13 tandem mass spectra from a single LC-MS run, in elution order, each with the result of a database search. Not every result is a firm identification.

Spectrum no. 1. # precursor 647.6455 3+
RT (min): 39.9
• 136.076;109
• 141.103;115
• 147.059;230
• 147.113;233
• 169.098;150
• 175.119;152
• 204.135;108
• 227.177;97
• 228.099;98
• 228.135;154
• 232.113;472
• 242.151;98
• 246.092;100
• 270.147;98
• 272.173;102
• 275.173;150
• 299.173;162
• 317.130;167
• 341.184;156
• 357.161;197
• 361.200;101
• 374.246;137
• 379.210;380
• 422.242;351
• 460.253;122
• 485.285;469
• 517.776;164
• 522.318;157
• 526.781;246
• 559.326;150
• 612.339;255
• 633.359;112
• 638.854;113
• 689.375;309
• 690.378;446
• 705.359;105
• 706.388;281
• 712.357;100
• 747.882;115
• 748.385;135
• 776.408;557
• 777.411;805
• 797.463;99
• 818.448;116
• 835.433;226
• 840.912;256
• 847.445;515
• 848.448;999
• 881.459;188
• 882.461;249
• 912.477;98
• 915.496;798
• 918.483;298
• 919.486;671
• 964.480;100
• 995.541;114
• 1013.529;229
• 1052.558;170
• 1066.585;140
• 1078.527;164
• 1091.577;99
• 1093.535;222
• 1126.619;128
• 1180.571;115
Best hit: C[+57.0215]VGEAAGGFYYKDHLPR via the M+1 peak
How sure: good, 90%
Cleavages seen: 8 of 16 | From protein: E3 ubiquitin-protein ligase MIB2 (MIB2, Q96AX9)
Annotation: y1 175.12; y2 272.17; y4 522.32; y8 1091.58; y12++ 712.36; y13++ 747.88; y15++ 840.91; b3 317.13; a2 232.11; imm Y 136.08; y13++ iso1 748.39

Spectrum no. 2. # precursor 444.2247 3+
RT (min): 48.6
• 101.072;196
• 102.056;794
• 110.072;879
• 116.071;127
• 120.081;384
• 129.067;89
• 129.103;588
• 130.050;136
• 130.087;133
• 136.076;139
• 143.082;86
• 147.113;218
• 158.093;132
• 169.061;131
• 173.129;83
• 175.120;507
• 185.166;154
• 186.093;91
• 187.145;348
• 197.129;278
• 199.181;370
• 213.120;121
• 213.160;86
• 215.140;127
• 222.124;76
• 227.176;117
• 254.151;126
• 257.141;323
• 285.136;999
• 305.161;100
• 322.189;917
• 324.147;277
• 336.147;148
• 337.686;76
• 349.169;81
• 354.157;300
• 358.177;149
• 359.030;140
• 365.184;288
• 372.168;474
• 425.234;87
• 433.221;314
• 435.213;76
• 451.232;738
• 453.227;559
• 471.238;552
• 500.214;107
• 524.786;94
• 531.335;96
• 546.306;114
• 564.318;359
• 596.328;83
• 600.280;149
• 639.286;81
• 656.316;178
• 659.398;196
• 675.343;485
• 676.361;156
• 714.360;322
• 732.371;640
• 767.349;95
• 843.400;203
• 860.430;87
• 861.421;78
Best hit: HFSVE[-18.0106]GQLEFR
How sure: tentative, 40%
Competing matches: HFS[-18.0106]VEGQLEFR [speculative, 10%]; something unlisted [tentative, 50%]
Annotation, assuming the first: y1 175.12; y2 322.19; y3 451.23; y4 564.32; y7 860.43; b2 285.14; b3 372.17; b4 471.24; b6 639.29; b7 767.35; y1-NH3 158.09; y2-NH3 305.16; y3-H2O 433.22; y4-H2O 546.31; y5-NH3 675.34; y5-H2O++ 337.69; y6-NH3 732.37; y7-NH3 843.40; b3-H2O 354.16; b4-H2O 453.23; a2 257.14; internal E[-18.0106]G 169.06; imm Q 101.07; imm E 102.06; imm H 110.07; imm F 120.08

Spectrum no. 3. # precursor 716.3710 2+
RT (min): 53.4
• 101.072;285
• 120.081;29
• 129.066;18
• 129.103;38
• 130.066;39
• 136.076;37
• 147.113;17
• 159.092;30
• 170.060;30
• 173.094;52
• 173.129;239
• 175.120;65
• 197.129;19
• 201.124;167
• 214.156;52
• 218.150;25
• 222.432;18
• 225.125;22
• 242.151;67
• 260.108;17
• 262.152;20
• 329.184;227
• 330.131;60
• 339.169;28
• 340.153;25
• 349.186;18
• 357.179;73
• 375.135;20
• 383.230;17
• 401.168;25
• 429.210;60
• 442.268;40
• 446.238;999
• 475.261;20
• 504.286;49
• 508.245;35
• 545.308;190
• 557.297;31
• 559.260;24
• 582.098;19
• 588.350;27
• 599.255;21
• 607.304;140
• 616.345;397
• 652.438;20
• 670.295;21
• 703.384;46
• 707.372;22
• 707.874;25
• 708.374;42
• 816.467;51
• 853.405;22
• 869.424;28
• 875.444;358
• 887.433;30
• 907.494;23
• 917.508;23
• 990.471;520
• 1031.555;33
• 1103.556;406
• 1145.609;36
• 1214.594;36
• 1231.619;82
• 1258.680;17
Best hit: SLQLDC[+57.0215]VAVPSSR
How sure: firm, 99%
Mass error: +6.1 ppm | Cleavages seen: 10 of 12 | From protein: Receptor-interacting serine/threonine-protein kinase 1 (RIPK1, Q13546)
Annotation: y1 175.12; y2 262.15; y3 349.19; y4 446.24; y5 545.31; y6 616.35; y8 875.44; y9 990.47; y10 1103.56; y11 1231.62; b2 201.12; b3 329.18; b4 442.27; b5 557.30; b8 887.43; y4-NH3 429.21; y11-NH3 1214.59; y11-H2O++ 607.30; b8-H2O 869.42; a2 173.13; internal VP 197.13; internal LQ-CO 214.16; internal LQ 242.15; internal C[+57.0215]V 260.11; internal QLD 357.18; internal DC[+57.0215]V 375.14; imm Q 101.07

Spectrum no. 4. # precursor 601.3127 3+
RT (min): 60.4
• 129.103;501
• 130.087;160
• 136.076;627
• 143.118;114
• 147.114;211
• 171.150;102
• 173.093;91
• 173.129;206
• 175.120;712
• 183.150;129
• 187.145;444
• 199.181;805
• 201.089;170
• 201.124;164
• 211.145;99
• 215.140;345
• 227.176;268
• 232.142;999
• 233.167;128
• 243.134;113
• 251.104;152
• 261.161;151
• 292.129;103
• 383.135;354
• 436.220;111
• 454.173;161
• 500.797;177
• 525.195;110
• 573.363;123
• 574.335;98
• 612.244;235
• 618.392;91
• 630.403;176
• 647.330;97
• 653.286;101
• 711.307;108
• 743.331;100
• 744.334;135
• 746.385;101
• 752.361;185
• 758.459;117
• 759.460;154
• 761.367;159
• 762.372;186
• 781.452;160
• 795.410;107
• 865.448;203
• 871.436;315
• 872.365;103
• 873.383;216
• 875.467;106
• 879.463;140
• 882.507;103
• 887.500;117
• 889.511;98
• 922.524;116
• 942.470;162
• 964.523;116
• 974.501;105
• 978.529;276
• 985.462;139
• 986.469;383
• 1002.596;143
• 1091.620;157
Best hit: LIEGLSHEVIVSAAC[+47.9847]GR
How sure: good, 90%
Mass error: +6.8 ppm | Cleavages seen: 9 of 16 | From protein: Protein RCC2 (RCC2, Q9P258)
Annotation: y1 175.12; y2 232.14; y3 383.14; y4 454.17; y6 612.24; y7 711.31; b2 227.18; b8 879.46; b9 978.53; b10 1091.62; a2 199.18

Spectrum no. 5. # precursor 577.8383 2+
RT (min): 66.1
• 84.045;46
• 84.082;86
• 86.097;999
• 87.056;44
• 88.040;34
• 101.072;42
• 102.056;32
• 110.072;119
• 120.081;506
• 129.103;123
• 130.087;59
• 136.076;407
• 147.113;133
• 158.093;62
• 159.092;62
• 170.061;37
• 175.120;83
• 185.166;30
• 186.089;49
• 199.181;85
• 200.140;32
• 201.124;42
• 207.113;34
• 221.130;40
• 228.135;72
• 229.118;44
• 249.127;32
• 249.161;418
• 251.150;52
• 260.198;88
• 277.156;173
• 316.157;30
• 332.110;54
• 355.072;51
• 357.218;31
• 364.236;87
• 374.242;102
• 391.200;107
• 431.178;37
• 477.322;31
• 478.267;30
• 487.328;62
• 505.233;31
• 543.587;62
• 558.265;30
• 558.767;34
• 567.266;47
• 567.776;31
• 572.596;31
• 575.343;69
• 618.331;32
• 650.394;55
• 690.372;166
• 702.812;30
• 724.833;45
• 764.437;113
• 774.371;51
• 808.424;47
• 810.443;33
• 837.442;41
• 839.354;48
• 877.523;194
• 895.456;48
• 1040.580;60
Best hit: IYLNYINLK via the M+1 peak
How sure: firm, 99%
Cleavages seen: 8 of 8 | From protein: Beta-alanine-activating enzyme (AASDH, Q4L235)
Annotation: y1 147.11; y2 260.20; y3 374.24; y4 487.33; y5 650.39; y6 764.44; y7 877.52; y8 1040.58; b2 277.16; y1-H2O 129.10; y1-NH3 130.09; y3-NH3 357.22; a2 249.16; internal LN-CO 200.14; internal LN 228.14; internal YLN 391.20; imm K-NH3 84.08; imm L/I 86.10; imm N 87.06; imm Y 136.08

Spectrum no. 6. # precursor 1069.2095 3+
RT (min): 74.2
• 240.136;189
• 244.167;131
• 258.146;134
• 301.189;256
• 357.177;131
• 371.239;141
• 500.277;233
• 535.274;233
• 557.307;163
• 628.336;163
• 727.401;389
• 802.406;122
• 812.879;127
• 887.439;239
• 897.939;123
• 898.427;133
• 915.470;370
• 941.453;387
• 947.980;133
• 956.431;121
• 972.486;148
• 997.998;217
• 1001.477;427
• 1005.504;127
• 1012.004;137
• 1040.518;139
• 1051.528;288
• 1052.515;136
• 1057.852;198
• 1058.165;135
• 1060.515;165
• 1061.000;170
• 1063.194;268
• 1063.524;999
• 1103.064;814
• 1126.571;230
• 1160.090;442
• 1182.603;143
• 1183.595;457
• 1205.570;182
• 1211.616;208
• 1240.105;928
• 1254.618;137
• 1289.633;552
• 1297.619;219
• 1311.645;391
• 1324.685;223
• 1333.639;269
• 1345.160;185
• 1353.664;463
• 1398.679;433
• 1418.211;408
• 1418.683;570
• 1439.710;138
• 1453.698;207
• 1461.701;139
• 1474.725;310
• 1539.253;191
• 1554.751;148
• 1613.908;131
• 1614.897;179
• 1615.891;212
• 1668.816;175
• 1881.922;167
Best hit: no peptide assigned

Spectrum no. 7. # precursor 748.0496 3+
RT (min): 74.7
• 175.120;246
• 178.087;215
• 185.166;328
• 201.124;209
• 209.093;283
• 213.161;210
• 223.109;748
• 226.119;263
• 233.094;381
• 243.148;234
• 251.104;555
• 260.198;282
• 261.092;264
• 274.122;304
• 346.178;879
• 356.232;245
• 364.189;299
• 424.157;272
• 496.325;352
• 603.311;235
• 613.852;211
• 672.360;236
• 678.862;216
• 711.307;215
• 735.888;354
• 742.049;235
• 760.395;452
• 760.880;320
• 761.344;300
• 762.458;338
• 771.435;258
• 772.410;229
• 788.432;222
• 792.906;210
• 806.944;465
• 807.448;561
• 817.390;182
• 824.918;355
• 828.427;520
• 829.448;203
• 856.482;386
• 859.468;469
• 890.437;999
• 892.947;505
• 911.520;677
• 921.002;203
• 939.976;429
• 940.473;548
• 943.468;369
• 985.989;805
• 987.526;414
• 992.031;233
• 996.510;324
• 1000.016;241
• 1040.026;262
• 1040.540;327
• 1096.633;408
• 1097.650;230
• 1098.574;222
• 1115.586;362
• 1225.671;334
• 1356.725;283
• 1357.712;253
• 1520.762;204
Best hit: YSLVMEYMEK[+57.0215]GNLMHVLK
How sure: fair, 75%
Competing matches: something unlisted [speculative, 25%]
Annotation: y2 260.20; y4 496.33; y8 911.52; y9 1096.63; y10 1225.67; y11 1356.73; y11++ 678.86; y12++ 760.40; y13++ 824.92; y14++ 890.44; y15++ 939.98; y16++ 996.51; y17++ 1040.03; b2 251.10; b3 364.19; b2-H2O 233.09; b3-H2O 346.18; a2 223.11; p-H2O+++ 742.05; internal MEY 424.16; y15++ iso1 940.47

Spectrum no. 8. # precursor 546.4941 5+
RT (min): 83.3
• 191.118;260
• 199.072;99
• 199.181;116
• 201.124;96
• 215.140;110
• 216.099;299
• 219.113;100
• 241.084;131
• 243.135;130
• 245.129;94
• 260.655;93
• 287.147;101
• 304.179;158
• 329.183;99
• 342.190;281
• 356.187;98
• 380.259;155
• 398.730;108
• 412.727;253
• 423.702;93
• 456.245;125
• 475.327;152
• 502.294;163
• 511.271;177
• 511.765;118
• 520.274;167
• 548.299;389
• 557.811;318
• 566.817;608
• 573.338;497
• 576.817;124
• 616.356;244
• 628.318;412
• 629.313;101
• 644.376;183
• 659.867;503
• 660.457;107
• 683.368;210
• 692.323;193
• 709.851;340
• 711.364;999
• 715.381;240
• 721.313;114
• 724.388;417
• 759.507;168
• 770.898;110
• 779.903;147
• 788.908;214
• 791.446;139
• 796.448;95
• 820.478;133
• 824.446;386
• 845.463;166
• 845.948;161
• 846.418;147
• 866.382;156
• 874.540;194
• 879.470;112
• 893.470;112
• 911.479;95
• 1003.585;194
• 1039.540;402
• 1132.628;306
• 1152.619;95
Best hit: FRPFYLSQLEESVEEDVK[+57.0215]SLKK
How sure: fair, 70%
Competing matches: something unlisted [speculative, 30%]
Annotation: y4 475.33; y6 759.51; y6++ 380.26; y7 874.54; y8 1003.59; y8++ 502.29; y9 1132.63; y9++ 566.82; y10++ 616.36; y11++ 659.87; y12++ 724.39; y13++ 788.91; y14++ 845.46; b2 304.18; b4 548.30; b5 711.36; b5++ 356.19; b6 824.45; b6++ 412.73; b7 911.48; b7++ 456.25; b8 1039.54; b8++ 520.27; b9 1152.62; b9++ 576.82; y9-H2O++ 557.81; y12-H2O++ 715.38; y13-H2O++ 779.90; b2-NH3 287.15; b7-H2O 893.47; b8-H2O++ 511.27; b8-NH3++ 511.77; a5 683.37; internal LS 201.12; internal LE-CO 215.14; internal SQ 216.10; internal LE 243.14; internal PF 245.13; internal LSQ 329.18

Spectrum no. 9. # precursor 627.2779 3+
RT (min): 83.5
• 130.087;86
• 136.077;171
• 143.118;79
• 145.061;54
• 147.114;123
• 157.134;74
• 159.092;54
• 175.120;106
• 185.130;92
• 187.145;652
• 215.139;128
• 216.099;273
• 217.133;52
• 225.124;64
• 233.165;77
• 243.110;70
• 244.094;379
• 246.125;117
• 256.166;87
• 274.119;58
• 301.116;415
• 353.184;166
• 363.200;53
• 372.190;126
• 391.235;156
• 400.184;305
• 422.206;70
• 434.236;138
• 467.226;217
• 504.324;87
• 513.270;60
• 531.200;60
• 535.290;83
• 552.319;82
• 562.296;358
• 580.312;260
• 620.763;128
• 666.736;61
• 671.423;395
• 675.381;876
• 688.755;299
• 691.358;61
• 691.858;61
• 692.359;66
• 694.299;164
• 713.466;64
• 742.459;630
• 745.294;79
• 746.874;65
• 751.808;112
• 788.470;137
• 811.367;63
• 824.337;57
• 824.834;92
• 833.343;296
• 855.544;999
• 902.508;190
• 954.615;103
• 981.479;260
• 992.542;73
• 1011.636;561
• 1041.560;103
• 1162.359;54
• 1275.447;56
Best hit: TLYDFPGNDAEDLPFK + a calcium ion in place of two protons (+37.947 Da) (site open)
How sure: tentative, 40%
Competing matches: something unlisted [tentative, 60%]
Annotation: y1 147.11; y3 391.24; y4 504.32; y11++ 620.76; y12++ 694.30; y13++ 751.81; y14++ 833.34; b2 215.14; y1-NH3 130.09; y14-H2O++ 824.34; y14-NH3++ 824.83; a2 187.15; imm Y 136.08

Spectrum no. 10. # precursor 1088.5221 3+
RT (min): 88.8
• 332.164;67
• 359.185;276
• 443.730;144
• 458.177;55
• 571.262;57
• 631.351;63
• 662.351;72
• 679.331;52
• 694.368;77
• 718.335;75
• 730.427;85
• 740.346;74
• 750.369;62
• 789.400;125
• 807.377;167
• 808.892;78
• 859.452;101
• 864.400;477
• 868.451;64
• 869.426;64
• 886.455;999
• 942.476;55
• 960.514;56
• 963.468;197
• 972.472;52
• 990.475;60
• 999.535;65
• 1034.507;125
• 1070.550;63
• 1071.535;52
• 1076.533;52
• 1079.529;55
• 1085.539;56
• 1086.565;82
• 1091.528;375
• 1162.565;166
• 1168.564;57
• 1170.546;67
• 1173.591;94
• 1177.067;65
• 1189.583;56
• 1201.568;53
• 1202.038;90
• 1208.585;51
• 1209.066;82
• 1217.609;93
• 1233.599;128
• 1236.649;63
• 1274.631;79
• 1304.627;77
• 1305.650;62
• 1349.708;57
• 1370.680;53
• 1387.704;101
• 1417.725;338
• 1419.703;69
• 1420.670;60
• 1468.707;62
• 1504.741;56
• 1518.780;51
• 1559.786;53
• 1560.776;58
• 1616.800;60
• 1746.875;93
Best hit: FLLQEVETQEGLGDAEAEAAAGAVGGGGTSAW[+15.9949]R
How sure: fair, 65%
Competing matches: something unlisted [speculative, 35%]
Annotation: y8 807.38; y9 864.40; y10 963.47; y11 1034.51; y12 1091.53; y13 1162.57; y14 1233.60; y15 1304.63; y17 1504.74; b5 631.35; b6 730.43; b7 859.45; b8 960.51; b10 1217.61; b11 1274.63; b12 1387.70; b14 1559.79; y2-H2O 359.19; b9-H2O 1070.55; b9-NH3 1071.54; b12-NH3 1370.68

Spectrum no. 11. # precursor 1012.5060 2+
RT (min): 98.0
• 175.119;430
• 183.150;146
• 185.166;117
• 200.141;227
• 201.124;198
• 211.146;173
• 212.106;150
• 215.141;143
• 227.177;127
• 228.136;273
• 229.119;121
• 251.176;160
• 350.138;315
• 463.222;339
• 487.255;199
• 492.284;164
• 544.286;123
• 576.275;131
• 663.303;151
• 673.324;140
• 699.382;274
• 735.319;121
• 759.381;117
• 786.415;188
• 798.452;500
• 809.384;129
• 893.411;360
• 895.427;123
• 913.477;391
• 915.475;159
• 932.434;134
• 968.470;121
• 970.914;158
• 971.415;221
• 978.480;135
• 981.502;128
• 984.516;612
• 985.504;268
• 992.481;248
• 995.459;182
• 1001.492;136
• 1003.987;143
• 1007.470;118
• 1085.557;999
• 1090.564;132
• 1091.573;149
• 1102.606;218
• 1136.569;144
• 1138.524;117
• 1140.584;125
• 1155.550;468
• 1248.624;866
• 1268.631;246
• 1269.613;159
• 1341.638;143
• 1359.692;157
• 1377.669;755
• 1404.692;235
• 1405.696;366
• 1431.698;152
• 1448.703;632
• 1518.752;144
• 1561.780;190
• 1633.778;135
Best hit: ISFDLAEYTADVD[-18.0106]GVGTLR
How sure: tentative, 50%
Competing matches: ISFDLAEYTADVDGVGT[-18.0106]LR [speculative, 35%]; something unlisted [speculative, 15%]
From protein: GDP-mannose 4,6 dehydratase (GMDS, O60547)
Annotation, assuming the first: y1 175.12; y7 699.38; y8 798.45; y9 913.48; y10 984.52; y11 1085.56; y12 1248.62; y13 1377.67; y14 1448.70; y15 1561.78; b2 201.12; b4 463.22; y14-NH3 1431.70; p-NH3++ 1003.99; internal TL 215.14; internal DL 229.12; internal SFD 350.14

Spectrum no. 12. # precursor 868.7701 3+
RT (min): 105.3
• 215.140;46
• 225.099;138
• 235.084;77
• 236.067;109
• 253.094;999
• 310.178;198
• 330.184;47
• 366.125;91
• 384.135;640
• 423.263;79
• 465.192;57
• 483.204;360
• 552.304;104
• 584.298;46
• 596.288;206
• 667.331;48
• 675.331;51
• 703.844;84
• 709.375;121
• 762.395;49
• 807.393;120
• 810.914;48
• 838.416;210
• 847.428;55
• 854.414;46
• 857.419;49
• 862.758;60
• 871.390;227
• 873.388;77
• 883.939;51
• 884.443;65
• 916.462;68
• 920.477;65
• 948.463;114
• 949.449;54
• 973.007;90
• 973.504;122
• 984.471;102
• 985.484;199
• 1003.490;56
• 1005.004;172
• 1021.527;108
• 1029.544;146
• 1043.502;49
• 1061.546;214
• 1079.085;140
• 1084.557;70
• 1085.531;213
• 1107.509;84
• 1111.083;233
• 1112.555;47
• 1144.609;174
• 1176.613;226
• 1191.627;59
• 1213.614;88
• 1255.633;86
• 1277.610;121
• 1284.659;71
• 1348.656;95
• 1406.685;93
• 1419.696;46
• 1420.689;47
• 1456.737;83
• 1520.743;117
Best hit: not identified

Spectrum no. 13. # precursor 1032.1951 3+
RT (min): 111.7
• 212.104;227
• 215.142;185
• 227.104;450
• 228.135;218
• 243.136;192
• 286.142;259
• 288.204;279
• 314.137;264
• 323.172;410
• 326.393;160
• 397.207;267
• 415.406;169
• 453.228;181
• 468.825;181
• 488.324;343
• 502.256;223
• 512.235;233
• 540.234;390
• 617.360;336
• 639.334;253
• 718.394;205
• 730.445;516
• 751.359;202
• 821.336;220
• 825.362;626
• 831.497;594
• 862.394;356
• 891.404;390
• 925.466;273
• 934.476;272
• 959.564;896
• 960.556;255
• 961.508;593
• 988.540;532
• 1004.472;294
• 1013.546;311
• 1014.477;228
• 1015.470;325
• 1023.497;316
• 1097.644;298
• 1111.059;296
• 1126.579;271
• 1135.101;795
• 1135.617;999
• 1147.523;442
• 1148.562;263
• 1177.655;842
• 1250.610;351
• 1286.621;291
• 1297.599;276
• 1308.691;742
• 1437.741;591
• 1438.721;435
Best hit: DGLPEPSEPPQPLEGLEMFAQTIETVLR via the M+1 peak
How sure: good, 90%
Cleavages seen: 13 of 27 | From protein: Autophagy-related protein 2 homolog A (ATG2A, Q2TAZ0)
Annotation: y2 288.20; y4 488.32; y5 617.36; y6 730.45; y7 831.50; y8 959.56; y10 1177.66; y11 1308.69; y12 1437.74; y20++ 1135.10; b3 286.14; b5 512.24; b8 825.36; b11 1147.52; y9-NH3 1013.55; y20-NH3++ 1126.58; internal PE 227.10; internal LE 243.14; internal EPS 314.14; internal PPQ 323.17; internal GLPE 397.21; internal PEPSE 540.23; internal PLEGLE 639.33

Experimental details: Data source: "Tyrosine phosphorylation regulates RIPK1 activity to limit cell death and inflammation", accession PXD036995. Species of origin: Homo sapiens. Conditions of this sample: strain: HEK293T; material: cells; genotype: overexpression of Flag-tagged human RIPK1; treatment: anti-Flag pull-down of Flag-RIPK1; extract: anti-Flag immunoprecipitate, in-gel tryptic digest. The proteins had been digested by trypsin. The peptide ions were fragmented by HCD; the mass spectrometer was Orbitrap Fusion.